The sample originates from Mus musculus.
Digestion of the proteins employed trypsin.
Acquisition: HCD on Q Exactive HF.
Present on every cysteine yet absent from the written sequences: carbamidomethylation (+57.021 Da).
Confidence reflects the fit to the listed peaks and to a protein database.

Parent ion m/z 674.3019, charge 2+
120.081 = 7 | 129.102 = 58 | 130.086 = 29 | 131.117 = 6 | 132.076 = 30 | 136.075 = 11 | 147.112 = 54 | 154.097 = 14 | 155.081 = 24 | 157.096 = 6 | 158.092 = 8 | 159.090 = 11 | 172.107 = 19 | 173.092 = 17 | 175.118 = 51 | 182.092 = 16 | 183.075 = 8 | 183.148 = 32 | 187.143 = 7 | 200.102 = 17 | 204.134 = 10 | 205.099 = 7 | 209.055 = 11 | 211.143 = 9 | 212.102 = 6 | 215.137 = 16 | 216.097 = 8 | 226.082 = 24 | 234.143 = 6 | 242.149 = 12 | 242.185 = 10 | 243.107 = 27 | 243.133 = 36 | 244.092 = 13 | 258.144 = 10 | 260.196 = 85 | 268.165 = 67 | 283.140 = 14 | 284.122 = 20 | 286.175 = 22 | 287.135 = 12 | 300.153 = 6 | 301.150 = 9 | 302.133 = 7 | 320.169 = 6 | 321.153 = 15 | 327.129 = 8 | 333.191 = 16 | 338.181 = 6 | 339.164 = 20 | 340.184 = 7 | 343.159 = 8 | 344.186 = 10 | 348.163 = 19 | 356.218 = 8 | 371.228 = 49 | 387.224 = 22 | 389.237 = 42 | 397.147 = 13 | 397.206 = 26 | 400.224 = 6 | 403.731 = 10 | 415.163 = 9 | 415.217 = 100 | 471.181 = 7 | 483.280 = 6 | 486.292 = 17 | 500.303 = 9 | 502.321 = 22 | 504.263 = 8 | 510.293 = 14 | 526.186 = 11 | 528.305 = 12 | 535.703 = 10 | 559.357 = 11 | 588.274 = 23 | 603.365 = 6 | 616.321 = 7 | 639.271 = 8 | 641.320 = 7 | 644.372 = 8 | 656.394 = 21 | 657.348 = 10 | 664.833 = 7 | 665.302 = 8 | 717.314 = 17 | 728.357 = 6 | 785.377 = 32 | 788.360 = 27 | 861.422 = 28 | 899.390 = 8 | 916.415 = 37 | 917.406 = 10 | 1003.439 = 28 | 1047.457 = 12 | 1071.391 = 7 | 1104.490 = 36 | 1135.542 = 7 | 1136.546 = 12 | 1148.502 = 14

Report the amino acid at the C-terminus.
Lysine, K.

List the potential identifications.
QATMMGSHDELK, probability 0.99

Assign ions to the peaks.
129.102 = y1-H2O | 130.086 = y1-NH3 | 147.112 = y1 | 172.107 = a2 | 182.092 = b2-H2O | 183.075 = b2-NH3 | 200.102 = b2 | 242.185 = y2-H2O | 260.196 = y2 | 283.140 = b3-H2O | 284.122 = b3-NH3 | 301.150 = b3 | 371.228 = y3-H2O | 389.237 = y3 | 397.147 = internal GSHD | 415.163 = b4-NH3 | 471.181 = b9-H2O²⁺ | 504.263 = y4 | 535.703 = b10-H2O²⁺ | 641.320 = y5 | 665.302 = precursor-H2O²⁺ | 728.357 = y6 | 785.377 = y7 | 899.390 = y8-NH3 | 916.415 = y8 | 1047.457 = y9 | 1071.391 = b10-NH3 | 1148.502 = y10

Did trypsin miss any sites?
Missed sites: 0.

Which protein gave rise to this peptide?
DNA-directed RNA polymerase I subunit RPA1 (Polr1a, O35134), residues 1680 to 1691.

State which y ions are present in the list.
y1, y2, y3, y4, y5, y6, y7, y8, y9 and y10.

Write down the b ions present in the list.
b2 and b3.